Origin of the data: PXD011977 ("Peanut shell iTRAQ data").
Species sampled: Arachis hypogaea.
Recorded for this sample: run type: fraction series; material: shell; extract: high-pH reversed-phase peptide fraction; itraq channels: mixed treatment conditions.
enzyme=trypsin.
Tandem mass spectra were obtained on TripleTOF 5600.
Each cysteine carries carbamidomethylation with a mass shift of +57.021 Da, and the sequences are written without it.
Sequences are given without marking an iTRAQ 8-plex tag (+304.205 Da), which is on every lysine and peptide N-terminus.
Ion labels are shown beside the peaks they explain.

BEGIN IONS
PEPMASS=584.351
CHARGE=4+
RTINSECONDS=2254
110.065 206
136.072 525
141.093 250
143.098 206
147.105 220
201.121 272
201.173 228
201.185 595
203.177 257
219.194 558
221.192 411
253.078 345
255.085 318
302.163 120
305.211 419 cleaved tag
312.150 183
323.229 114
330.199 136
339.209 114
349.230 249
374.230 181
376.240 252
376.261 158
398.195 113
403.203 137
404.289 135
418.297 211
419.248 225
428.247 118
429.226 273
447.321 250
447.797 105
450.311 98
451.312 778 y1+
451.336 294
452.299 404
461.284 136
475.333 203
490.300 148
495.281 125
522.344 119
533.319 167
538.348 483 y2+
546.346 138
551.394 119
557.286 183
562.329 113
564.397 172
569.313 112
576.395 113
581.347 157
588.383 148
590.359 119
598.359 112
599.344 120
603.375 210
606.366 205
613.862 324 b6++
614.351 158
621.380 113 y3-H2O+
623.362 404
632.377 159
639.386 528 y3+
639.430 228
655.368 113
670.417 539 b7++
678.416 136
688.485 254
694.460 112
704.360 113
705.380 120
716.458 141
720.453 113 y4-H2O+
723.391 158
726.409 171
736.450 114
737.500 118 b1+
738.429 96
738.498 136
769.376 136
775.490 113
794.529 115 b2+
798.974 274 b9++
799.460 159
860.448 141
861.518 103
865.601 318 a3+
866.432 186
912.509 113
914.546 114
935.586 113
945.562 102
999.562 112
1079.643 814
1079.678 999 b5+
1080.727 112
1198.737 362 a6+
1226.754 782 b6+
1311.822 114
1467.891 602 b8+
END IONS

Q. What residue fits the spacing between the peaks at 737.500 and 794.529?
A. Gap of 57.029 observed, consistent with residue mass 57.021 for glycine (G).

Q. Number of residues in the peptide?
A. Number of residues: 13.

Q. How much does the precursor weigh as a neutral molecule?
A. With 1.00728 as the proton mass, (m/z − 1.00728) × 4 = 2333.375 Da.

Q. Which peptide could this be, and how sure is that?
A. KGVADFLQEVTSK
Confidence: confident, 99%